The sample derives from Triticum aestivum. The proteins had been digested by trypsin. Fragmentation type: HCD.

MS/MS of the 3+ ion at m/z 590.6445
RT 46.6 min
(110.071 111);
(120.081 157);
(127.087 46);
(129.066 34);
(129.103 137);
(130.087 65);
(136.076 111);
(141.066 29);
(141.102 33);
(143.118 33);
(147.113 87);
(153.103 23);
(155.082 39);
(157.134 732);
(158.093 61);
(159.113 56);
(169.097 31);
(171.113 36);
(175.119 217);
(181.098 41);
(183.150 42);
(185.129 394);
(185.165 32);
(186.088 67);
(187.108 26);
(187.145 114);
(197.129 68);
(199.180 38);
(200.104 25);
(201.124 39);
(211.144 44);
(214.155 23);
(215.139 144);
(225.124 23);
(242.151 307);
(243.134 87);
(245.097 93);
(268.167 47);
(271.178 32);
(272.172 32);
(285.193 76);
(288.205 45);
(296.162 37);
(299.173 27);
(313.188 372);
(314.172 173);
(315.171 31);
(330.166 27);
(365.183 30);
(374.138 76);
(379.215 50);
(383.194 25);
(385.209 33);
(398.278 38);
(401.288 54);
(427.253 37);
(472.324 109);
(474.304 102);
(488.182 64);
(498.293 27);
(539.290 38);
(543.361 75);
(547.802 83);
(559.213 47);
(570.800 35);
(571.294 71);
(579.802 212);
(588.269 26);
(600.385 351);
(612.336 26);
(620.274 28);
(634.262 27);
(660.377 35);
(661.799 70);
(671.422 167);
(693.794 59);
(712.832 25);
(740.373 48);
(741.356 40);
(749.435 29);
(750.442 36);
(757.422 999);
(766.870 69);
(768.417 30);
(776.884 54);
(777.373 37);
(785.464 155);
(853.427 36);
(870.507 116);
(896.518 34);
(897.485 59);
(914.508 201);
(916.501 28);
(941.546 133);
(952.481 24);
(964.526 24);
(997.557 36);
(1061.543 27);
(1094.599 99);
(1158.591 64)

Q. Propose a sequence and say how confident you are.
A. AIELANPM(ox)ENAGAALIR
Confidence in the match: firm, 99%

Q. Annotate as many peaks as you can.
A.
175.12	y1
288.21	y2
401.29	y3
472.32	y4
543.36	y5
600.39	y6
671.42	y7
785.46	y8
914.51	y9
1061.54	y10
1158.59	y11
579.80	y11(2+)
185.13	b2
314.17	b3
427.25	b4
498.29	b5
612.34	b6
158.09	y1-17
271.18	y2-17
897.49	y9-17
1094.60	y11-64
547.80	y11-64(2+)
570.80	y11-18(2+)
571.29	y11-17(2+)
296.16	b3-18
157.13	a2
200.10	internal AGA
299.17	internal LAN
313.19	internal GAAL
374.14	internal PM(ox)E
488.18	internal NPM(ox)E

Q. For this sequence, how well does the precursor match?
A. The expected m/z is 590.6453, making the error -1.4 ppm.

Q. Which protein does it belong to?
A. RuBisCO large subunit-binding protein subunit alpha, chloroplastic (P08823), residues 59 to 75 (shared; other genes: 2).